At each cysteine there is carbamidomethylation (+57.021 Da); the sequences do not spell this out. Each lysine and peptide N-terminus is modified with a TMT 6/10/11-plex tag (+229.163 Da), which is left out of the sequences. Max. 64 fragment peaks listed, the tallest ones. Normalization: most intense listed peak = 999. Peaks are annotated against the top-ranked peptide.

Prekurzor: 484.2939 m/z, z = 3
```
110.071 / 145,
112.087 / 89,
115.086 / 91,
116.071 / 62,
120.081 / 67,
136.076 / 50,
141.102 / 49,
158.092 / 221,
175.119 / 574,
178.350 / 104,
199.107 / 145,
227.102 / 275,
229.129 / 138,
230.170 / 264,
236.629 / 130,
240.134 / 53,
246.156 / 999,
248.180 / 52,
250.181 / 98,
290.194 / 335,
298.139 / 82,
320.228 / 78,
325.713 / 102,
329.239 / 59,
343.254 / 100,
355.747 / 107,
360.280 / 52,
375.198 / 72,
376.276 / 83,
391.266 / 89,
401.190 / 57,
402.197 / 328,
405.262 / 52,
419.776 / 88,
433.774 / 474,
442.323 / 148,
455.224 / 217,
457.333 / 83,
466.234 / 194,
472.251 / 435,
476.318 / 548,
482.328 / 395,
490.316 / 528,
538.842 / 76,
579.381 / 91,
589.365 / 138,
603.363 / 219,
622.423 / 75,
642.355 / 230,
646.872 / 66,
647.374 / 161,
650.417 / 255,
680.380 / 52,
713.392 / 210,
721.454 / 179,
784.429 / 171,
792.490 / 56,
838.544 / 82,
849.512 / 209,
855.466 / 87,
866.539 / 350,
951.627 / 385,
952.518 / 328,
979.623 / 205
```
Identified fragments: y1 +R at 175.119, y2 +A at 246.156, y3 +E at 375.198, y4 +P at 472.251, y4^2 at 236.629, y6 +GL at 642.355, y7 +A at 713.392, y8 +A at 784.429, y9 +A at 855.466, y10 +P at 952.518, b1 +L at 343.254, b2^2 +R at 250.181, b6^2 at 405.262, b7 +G at 866.539, b7^2 at 433.774, b8 +L at 979.623, b8^2 at 490.316, b9^2 +P at 538.842, b10^2 +E at 603.363, y1-NH3 at 158.092, y2-NH3 at 229.129, y4-NH3 at 455.224, b2-NH3 at 482.328, b3-NH3 at 579.381, b3-NH3^2 at 290.194, b4-NH3 at 650.417, b4-NH3^2 at 325.713, b5-NH3 at 721.454, b6-NH3 at 792.490, b7-NH3 at 849.512, a7 at 838.544, a8 at 951.627, internal PE-CO at 199.107, internal PE at 227.102, internal PAA at 240.134, internal PEA at 298.139, imm. R-NH3 at 112.087, whole tag at 230.170
Call: LRPAAAGLPEAR 99%
Formula: C61[13C]4H112N19[15N]O17 | Mass error: -1.4 ppm | Intensity explained: 75% | Bond coverage: 11 of 11 | Organism: Homo sapiens | Neutral mass: 1449.860 Da | Order not shown by the fragments: none

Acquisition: The study covers Homo sapiens and Mus musculus. The sample: material: patient-derived xenograft tumor; clinical group: ER-positive breast cancer; fraction: 04. The proteins had been digested by trypsin. The instrument was LTQ Orbitrap, and the fragmentation method was HCD.